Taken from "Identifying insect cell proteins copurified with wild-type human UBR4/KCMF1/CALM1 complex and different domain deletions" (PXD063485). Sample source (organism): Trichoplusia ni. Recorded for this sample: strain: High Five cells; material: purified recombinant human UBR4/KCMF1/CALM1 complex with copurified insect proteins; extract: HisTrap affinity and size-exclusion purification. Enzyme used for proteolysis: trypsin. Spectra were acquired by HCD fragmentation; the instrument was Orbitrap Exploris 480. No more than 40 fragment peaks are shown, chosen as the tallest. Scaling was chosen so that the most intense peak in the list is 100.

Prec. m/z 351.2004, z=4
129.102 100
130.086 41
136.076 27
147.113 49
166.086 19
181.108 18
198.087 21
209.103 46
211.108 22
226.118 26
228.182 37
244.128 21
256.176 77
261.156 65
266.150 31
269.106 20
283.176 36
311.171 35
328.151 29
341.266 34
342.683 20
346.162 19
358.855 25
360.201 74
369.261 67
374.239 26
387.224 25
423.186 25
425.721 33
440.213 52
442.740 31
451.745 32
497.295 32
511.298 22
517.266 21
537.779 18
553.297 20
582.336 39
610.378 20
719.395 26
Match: RVLMEYIH(+57.02)RK
ID confidence: likely
Annotated peaks:
129.102  y1-H2O
130.086  y1-NH3
136.076  Y immonium
147.113  y1
228.182  a2
256.176  b2
341.266  a3
369.261  b3
387.224  y5++
442.740  y6-H2O++
451.745  y6++
497.295  y3
517.266  y7++
610.378  y4